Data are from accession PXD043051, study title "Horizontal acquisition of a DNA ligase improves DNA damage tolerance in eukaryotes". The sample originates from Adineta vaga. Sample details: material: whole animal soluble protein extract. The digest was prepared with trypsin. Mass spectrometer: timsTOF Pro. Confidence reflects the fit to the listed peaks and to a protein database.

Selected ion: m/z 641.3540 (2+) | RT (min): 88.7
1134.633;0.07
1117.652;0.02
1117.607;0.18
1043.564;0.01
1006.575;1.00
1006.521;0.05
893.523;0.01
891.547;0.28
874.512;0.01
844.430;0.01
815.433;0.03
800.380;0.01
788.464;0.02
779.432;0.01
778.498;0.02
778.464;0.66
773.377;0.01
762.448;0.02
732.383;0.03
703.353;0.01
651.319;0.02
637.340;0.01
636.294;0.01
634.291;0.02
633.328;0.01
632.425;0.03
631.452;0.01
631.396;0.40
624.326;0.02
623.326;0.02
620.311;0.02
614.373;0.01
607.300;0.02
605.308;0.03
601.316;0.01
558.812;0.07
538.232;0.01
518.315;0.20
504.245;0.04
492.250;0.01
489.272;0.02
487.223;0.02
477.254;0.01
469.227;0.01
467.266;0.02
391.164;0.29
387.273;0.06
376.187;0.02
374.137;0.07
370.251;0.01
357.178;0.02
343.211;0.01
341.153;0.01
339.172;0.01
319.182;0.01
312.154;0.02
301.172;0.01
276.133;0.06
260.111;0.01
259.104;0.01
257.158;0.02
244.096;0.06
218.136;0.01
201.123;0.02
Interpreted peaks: y3 387.273, y4 518.315, y5 631.396, y6 778.464, y7 891.547, y8 1006.575, y9 1134.633, b2 276.133, b3 391.164, b4 504.245, b5 651.319, y2-NH3 257.158, y5-NH3 614.373, y7-NH3 874.512, y9-NH3 1117.607, y9-H2O^2 558.812, b2-NH3 259.104, b3-NH3 374.137, b4-NH3 487.223, b5-NH3 634.291, internal QDL 357.178, internal DLF 376.187, internal DLFI 489.272
Proposed peptide: FQDLFIMLVR (possible) / FQDLFLMLVR (possible)
Measured neutral mass: 1280.693 Da